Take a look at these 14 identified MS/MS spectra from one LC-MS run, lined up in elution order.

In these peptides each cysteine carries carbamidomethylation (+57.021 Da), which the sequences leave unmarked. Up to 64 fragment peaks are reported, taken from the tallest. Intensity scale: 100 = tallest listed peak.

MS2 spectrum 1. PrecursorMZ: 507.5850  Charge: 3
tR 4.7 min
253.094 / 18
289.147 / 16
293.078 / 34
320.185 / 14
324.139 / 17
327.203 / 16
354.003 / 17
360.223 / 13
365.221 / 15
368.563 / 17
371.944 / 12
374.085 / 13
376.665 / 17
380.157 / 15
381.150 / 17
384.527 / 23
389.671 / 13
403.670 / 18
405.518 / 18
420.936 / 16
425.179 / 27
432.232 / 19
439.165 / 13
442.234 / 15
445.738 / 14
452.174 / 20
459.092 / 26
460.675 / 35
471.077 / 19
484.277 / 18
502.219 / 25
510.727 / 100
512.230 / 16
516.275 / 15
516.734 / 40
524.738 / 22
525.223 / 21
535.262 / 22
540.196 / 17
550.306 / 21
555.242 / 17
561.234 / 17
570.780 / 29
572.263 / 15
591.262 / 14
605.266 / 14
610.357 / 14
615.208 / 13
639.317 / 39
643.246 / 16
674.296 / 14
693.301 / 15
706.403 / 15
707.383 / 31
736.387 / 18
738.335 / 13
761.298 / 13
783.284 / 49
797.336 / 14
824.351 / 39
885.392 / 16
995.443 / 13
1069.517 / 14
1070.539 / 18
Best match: KDHASEENHINVK
Probability: 90%
Assignments: y3 (360.223); y5 (610.357); y9 (1069.517); y9 2+ (535.262); y10 2+ (570.780); b7 (797.336); y6-NH3 (707.383); b10-H2O 2+ (572.263)

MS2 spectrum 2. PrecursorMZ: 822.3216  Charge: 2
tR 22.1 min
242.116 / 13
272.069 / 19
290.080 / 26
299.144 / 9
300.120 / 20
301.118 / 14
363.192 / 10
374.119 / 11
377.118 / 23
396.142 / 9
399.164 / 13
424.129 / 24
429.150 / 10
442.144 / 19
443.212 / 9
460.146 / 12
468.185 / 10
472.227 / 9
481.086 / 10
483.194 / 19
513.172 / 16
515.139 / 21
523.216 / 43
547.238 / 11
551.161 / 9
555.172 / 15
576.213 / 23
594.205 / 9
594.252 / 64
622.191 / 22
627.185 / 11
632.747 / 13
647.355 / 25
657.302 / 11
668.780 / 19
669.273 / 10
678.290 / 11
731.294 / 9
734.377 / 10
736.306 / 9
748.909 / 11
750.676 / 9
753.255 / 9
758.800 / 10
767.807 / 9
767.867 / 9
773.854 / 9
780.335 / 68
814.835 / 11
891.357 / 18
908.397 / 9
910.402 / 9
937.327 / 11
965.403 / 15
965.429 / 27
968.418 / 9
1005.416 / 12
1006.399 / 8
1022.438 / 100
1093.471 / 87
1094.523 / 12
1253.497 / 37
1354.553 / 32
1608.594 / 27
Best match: ECTCAGGQWACTDK
Probability: 99%
Assignments: y3 (363.192); y4 (523.216); y5 (594.252); y6 (780.335); y7 (908.397); y8 (965.403); y9 (1022.438); y10 (1093.471); y10 2+ (547.238); y11 (1253.497); y12 (1354.553); b2 (290.080); b4 (551.161); b5 (622.191); y7-NH3 (891.357); y9-NH3 (1005.416); y12-H2O 2+ (668.780); y12-NH3 2+ (669.273); b2-H2O (272.069)

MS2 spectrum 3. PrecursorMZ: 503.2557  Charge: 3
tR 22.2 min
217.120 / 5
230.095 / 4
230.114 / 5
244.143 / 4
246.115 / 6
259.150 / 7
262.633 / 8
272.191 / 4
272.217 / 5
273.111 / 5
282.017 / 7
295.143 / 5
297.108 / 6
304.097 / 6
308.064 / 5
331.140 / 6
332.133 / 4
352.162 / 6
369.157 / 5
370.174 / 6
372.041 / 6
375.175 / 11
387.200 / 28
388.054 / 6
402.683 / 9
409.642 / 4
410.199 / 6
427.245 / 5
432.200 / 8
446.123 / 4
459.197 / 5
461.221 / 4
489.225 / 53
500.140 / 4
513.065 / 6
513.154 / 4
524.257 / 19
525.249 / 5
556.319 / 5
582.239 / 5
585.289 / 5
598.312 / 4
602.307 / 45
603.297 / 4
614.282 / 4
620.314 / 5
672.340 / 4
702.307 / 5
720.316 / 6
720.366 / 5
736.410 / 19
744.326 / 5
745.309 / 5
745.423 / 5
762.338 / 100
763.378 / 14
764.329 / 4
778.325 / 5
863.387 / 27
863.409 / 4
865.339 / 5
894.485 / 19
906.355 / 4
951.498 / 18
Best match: EPAASTGSAVLHPDR
Probability: 90%
Assignments: y3 (387.200); y4 (524.257); y4 2+ (262.633); y6 (736.410); y8 (894.485); y9 (951.498); b7 (614.282); y3-NH3 (370.174); y5-NH3 (620.314); internal AAS (230.114)

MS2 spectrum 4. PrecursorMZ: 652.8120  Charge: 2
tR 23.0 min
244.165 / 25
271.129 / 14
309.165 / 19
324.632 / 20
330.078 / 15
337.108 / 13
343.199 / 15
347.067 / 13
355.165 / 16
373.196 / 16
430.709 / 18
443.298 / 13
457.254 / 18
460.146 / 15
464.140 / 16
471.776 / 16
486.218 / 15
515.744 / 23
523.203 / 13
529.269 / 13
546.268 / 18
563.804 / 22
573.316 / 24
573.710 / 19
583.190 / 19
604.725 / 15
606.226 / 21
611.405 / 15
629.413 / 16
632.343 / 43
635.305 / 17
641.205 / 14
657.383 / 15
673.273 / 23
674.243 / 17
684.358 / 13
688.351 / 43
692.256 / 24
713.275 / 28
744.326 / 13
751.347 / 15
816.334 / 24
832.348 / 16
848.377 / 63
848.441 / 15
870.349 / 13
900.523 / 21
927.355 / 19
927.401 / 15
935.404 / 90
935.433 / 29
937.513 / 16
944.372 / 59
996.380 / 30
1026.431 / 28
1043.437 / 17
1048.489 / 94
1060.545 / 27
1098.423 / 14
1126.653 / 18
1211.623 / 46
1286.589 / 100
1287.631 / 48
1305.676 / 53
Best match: QQLSCDTEVPK
Probability: 99%
Assignments: y2 (244.165); y5 (573.316); y6 (688.351); y7 (848.377); y8 (935.404); y9 (1048.489); y9-H2O 2+ (515.744); b7-NH3 (816.334); b8-H2O (944.372); b9-H2O (1043.437); internal SCDT (464.140)

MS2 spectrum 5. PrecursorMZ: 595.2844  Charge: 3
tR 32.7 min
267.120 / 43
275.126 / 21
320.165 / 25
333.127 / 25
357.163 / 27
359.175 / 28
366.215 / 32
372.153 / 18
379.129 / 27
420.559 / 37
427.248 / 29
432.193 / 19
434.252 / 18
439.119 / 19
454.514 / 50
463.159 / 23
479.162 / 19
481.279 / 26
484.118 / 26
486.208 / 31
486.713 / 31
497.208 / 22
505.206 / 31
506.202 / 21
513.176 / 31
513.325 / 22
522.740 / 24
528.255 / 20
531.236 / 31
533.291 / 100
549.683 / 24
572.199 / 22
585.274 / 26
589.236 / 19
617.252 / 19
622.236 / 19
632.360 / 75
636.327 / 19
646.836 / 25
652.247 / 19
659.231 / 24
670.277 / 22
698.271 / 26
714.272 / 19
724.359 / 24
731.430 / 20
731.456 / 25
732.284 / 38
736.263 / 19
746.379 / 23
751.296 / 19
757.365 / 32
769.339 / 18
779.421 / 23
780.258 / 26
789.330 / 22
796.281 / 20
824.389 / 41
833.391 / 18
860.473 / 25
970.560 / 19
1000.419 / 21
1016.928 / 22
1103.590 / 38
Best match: M(ox)FAEGEDKEVVVTDAK
Probability: 90%
Assignments: y5 (533.291); y6 (632.360); y7 (731.430); y7 2+ (366.215); y8 (860.473); y10 (1103.590); b7 (796.281); y9-H2O (970.560); y12-H2O 2+ (636.327); b6-CH4SO (617.252); b7-CH4SO (732.284); a2 (267.120)

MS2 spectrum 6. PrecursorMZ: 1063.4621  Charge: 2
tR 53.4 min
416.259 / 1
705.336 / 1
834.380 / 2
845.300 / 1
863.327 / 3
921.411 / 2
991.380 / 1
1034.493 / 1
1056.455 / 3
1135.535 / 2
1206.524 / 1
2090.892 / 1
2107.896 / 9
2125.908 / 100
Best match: MGDDANSATQTLSECEAGLR
Probability: 90%
Assignments: y4 (416.259); y6 (705.336); y7 (834.380); y8 (921.411); y9 (1034.493); y10 (1135.535); b9 (863.327); b10 (991.380); precursor (2125.908)

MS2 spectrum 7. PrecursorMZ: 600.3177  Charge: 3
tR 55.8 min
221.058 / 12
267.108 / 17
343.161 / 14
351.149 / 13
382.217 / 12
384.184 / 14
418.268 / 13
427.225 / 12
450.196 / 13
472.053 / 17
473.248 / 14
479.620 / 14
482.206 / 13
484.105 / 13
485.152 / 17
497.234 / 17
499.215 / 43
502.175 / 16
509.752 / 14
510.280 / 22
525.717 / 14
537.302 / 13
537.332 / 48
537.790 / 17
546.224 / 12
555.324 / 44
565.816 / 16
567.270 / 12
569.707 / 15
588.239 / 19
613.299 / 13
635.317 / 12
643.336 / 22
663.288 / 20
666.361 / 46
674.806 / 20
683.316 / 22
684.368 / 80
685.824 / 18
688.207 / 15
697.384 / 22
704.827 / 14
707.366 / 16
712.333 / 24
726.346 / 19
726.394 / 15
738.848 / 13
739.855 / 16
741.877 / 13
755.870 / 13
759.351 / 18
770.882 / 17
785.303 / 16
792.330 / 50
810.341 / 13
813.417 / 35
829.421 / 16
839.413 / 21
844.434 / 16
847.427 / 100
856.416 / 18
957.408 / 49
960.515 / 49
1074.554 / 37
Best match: IPATNDLNLYEHTGLK
Probability: 90%
Assignments: y4 (418.268); y5 (555.324); y6 (684.368); y7 (847.427); y8 (960.515); y9 (1074.554); y9 2+ (537.790); b8 (839.413); b13 2+ (741.877); y6-H2O (666.361); y7-H2O (829.421); y11-NH3 2+ (643.336); b7-H2O (707.366); internal NDL (343.161); internal PATND (499.215)

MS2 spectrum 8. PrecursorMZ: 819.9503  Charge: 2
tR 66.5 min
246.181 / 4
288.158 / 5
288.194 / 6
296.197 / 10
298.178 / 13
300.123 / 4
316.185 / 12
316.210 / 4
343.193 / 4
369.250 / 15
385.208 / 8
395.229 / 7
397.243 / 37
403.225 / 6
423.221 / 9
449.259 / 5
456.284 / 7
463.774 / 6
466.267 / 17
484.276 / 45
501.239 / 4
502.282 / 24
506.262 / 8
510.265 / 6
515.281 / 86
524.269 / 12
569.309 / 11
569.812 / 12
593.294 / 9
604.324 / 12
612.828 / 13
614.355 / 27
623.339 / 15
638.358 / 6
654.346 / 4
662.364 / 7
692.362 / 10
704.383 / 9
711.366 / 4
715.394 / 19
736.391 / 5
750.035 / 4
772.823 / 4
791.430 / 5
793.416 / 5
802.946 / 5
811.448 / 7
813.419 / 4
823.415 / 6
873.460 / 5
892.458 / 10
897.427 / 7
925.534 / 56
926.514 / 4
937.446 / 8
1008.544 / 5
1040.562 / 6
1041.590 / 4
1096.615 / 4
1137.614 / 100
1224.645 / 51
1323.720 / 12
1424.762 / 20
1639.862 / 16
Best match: TLTVSPDPITVPGDVK
Probability: 99%
Assignments: y2 (246.181); y5 (515.281); y6 (614.355); y7 (715.394); y9 (925.534); y10 (1040.562); y11 (1137.614); y11 2+ (569.309); y12 (1224.645); y12 2+ (612.828); y13 (1323.720); y13 2+ (662.364); y14 (1424.762); b3 (316.185); b5 (502.282); y3-H2O (343.193); b3-H2O (298.178); b4-H2O (397.243); b5-H2O (484.276); b8-H2O (793.416); a3 (288.194); precursor-NH3 2+ (811.448); internal TVSP (385.208); internal PDPI (423.221); internal PDPIT (524.269); internal PDPITV (623.339); y11 2+ isotope (569.812)

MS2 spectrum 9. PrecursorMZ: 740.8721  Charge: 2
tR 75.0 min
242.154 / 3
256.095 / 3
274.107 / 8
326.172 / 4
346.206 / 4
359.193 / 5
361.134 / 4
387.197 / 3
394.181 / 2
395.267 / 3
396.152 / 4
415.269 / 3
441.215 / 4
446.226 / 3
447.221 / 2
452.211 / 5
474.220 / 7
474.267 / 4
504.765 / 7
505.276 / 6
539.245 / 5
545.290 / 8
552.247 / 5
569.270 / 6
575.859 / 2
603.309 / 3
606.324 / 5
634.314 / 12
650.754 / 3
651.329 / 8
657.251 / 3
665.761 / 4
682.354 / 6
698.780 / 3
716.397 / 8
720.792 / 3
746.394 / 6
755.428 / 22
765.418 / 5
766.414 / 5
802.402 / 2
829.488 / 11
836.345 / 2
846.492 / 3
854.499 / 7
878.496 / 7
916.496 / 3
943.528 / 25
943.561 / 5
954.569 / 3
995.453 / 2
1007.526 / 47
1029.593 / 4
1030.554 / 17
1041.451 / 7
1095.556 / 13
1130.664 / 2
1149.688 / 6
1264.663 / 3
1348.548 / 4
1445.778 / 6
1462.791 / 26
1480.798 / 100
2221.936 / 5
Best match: GTDLSPDLLQM(ox)FK
Probability: 90%
Assignments: y3 (441.215); y4 (569.270); y5 (682.354); y8 (1007.526); b3 (274.107); b5 (474.220); y4-CH4SO (505.276); y4-NH3 (552.247); y7-NH3 2+ (447.221); y8-CH4SO (943.528); y9-CH4SO (1030.554); b3-H2O (256.095); a5 (446.226)
Another precursor seems to contribute: GQFPVVVPLPETAK (2+), giving y5 (545.290); y7 (755.428); y8 (854.499); y11 (1149.688)

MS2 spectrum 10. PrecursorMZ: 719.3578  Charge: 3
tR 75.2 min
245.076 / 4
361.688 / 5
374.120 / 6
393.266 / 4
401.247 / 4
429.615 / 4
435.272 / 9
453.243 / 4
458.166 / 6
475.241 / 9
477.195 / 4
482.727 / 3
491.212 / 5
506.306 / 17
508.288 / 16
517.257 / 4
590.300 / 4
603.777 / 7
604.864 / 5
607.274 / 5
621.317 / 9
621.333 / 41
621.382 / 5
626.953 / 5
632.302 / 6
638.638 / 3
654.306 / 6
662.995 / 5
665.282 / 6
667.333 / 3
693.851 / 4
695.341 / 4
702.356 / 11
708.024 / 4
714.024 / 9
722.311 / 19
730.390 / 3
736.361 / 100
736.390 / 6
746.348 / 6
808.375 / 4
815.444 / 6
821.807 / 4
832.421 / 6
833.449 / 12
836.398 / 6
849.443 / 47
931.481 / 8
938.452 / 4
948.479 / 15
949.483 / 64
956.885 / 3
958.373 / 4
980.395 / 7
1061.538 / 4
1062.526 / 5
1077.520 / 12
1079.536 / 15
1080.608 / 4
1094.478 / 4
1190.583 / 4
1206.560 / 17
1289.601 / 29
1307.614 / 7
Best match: ILGHSPDLDEETIDDAFLR
Probability: 99%
Assignments: y3 (435.272); y4 (506.306); y5 (621.333); y6 (736.361); y7 (849.443); y9 (1079.536); b5 (508.288); b8 (833.449); b9 (948.479); b10 (1077.520); b11 (1206.560); b11 2+ (603.777); b12 (1307.614); b12 2+ (654.306); y7-NH3 (832.421); b7-H2O (702.356); b8-H2O (815.444); b12-H2O (1289.601); internal DE (245.076); internal DEE (374.120)

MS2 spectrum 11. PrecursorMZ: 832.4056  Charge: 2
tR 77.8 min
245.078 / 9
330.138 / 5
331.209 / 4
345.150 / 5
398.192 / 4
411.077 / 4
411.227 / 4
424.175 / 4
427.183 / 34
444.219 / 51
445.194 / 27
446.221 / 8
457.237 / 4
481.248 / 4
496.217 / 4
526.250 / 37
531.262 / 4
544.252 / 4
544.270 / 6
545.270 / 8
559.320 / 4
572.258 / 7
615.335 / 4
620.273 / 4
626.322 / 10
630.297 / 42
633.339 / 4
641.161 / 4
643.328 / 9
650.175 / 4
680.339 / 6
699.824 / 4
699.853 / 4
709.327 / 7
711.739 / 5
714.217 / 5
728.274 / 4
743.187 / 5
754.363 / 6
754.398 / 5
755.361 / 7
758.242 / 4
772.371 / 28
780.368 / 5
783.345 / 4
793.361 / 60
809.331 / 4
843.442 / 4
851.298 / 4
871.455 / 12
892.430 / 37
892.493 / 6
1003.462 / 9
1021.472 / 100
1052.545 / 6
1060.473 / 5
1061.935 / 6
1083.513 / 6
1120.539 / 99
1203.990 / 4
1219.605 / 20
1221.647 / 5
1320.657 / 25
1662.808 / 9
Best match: DEVTVVEVYWPDGR
Probability: 99%
Assignments: y4 (444.219); y5 (630.297); y6 (793.361); y7 (892.430); y8 (1021.472); y9 (1120.539); y10 (1219.605); y11 (1320.657); b2 (245.078); b4 (445.194); b6 (643.328); b7 (772.371); y3-NH3 (330.138); y8-H2O (1003.462); b4-H2O (427.183); b5-H2O (526.250); b7-H2O (754.363); a6 (615.335)

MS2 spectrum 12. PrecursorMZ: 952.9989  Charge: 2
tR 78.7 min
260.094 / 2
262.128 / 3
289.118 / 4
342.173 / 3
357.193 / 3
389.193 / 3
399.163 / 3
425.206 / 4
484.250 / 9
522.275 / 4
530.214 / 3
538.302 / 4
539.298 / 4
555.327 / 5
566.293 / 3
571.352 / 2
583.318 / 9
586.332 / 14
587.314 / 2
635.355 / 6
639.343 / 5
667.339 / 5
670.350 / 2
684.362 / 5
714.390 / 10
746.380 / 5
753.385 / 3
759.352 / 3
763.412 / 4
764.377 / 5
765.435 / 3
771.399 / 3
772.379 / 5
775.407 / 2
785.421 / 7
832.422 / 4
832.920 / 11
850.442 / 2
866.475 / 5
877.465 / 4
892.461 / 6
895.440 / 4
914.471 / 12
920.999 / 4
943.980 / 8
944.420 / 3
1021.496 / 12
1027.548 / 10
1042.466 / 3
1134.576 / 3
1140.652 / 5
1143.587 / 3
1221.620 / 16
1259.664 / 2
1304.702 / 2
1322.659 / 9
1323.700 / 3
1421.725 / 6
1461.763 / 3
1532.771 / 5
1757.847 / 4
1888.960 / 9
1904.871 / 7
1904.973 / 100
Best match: LQNQVTSLEEQLM(ox)SLR
Probability: 90%
Assignments: y4 (522.275); y5 (635.355); y6 (763.412); y7 (892.461); y8 (1021.496); y9 (1134.576); y10 (1221.620); y11 (1322.659); y12 (1421.725); y13 2+ (775.407); y14 2+ (832.422); b4 (484.250); b5 (583.318); b6 (684.362); b7 (771.399); y5-CH4SO (571.352); y6-NH3 (746.380); y13-NH3 (1532.771); b5-NH3 (566.293); b6-NH3 (667.339); b7-H2O (753.385); b8-H2O (866.475); a5 (555.327); precursor-H2O 2+ (943.980); precursor (1904.973)

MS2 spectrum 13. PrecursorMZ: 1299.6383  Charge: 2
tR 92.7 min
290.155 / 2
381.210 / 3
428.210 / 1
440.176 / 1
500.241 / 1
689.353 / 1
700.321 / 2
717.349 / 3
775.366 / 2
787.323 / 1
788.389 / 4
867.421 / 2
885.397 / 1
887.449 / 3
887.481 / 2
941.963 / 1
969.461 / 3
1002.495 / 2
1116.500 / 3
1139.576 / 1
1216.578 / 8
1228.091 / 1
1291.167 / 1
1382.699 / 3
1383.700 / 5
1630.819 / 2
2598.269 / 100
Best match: AFLNAAEAVDDVPFGITSNDAVFSK
Probability: 90%
Assignments: y3 (381.210); y8 (867.421); y13 (1382.699); b7 (717.349); b8 (788.389); b9 (887.449); b10 (1002.495); b12 (1216.578); b16 (1630.819); b5-NH3 (500.241); b7-NH3 (700.321); a7 (689.353); precursor (2598.269)

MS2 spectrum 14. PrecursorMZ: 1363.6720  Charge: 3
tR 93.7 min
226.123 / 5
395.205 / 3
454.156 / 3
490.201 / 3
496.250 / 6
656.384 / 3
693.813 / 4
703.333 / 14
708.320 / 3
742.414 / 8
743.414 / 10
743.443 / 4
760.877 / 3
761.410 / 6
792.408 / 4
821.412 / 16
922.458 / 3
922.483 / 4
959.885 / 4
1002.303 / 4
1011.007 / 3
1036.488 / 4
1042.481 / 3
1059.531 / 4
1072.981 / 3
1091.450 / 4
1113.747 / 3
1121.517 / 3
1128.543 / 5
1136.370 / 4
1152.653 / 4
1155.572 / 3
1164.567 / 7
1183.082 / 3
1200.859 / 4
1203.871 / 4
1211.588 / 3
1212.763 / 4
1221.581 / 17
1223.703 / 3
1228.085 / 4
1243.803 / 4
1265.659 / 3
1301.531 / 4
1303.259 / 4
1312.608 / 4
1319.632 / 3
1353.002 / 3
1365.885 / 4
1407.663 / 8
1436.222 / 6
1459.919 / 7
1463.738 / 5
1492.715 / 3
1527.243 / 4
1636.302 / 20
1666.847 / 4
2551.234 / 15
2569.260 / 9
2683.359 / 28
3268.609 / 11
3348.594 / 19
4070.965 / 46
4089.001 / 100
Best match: NVVTQLSPPTDLSTQSNADTGELTVLWGGANTPDITGYR
Probability: 90%
Assignments: y3 (395.205); y4 (496.250); y7 (821.412); y8 (922.458); y9 (1036.488); y11 (1164.567); y12 (1221.581); y13 (1407.663); y14 2+ (760.877); b7 (742.414); b12 (1265.659); b25 (2569.260); b32 (3268.609); b25-H2O (2551.234); b33-NH3 (3348.594); precursor (4089.001)

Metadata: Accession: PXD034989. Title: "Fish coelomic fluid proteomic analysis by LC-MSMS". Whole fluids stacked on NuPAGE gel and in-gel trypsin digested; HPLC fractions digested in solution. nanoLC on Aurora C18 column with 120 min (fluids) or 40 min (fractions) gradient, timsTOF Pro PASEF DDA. Peptides were generated by digestion with trypsin. Acquired on timsTOF Pro.